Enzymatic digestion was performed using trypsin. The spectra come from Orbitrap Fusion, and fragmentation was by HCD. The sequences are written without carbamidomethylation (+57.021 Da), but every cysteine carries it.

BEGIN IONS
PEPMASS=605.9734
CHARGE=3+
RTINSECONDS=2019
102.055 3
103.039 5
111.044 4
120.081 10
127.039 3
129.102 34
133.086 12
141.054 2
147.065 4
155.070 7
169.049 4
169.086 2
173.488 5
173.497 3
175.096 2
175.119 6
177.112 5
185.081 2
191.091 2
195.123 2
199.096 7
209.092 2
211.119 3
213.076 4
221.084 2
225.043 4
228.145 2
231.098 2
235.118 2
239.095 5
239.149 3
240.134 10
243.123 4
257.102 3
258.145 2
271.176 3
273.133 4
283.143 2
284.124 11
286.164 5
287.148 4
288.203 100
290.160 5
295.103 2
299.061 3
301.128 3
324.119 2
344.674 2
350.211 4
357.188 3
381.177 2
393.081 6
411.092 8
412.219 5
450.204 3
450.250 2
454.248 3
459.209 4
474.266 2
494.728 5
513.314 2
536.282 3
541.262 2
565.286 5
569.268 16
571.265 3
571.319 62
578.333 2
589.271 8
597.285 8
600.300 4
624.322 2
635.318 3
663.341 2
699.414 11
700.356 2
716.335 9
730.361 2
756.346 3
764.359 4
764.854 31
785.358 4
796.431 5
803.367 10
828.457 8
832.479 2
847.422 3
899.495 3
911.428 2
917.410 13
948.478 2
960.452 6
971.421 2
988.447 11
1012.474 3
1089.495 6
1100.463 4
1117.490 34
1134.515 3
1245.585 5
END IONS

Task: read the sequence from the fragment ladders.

The precursor at m/z 605.9734 with charge 3+ has a neutral mass of 1814.898 Da.

Reading the y ions from the C-terminus, with water plus a proton (19.018) as the start:
y1 175.119: +156.101 = R
y2 288.203: +113.084 = L/I
y(n) 474.266: +186.063 = maybe W, or A + D, or E + G; order not shown
y(n) 571.319: +97.053 = P
y(n) 699.414: +128.095 = K
y(n) 828.457: +129.043 = E
y(n) 899.495: +71.038 = A
Subtract the last y ion from the whole peptide (MH+): 916.41 = a gap, left open

b ladder (N-terminus first), start = proton (1.007):
b2 228.145: +227.138 = maybe A + R, or L/I + N, or Q + V; order not shown
b3 357.188: +129.043 = E
b5 569.268: +212.080 = maybe D + P; order not shown
b6 716.335: +147.067 = F
b7 803.367: +87.032 = S
b8 917.410: +114.043 = N
b9 988.447: +71.037 = A
b10 1117.490: +129.043 = E
b11 1245.585: +128.095 = K

These steps get as far as (227.138 Da)E(212.080 Da)FSNAEKP(186.063 Da)LR, leaving the gaps open. I and L are not distinguished.

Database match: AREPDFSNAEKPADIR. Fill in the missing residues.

227.138 = AR (calculated 227.138)
212.080 = PD (calculated 212.080)
186.063 = AD (calculated 186.064)
Peptide mass: 1814.891 Da (calculated).

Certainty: 99%
Assigned peaks: 102.06 imm E; 120.08 imm F; 175.12 y1; 211.12 b2-NH3; 228.15 b2; 240.13 int(EK-H2O); 258.15 int(EK); 271.18 y2-NH3; 284.12 int(PAD); 286.16 y5^2+; 288.20 y2; 350.21 y6^2+; 357.19 b3; 412.22 int(KPAD); 450.20 b8-H2O^2+; 450.25 y8^2+; 459.21 b8^2+; 474.27 y4; 494.73 b9^2+; 569.27 b5; 571.32 y5; 600.30 parent-NH3^3+; 624.32 y11^2+; 699.41 y6; 716.34 b6; 730.36 y13^2+; 756.35 b14-NH3^2+; 764.85 b14^2+; 785.36 b7-H2O; 803.37 b7; 828.46 y7; 899.50 y8; 917.41 b8; 960.45 a9; 971.42 b9-NH3; 988.45 b9; 1089.50 a10; 1100.46 b10-NH3; 1117.49 b10; 1245.59 b11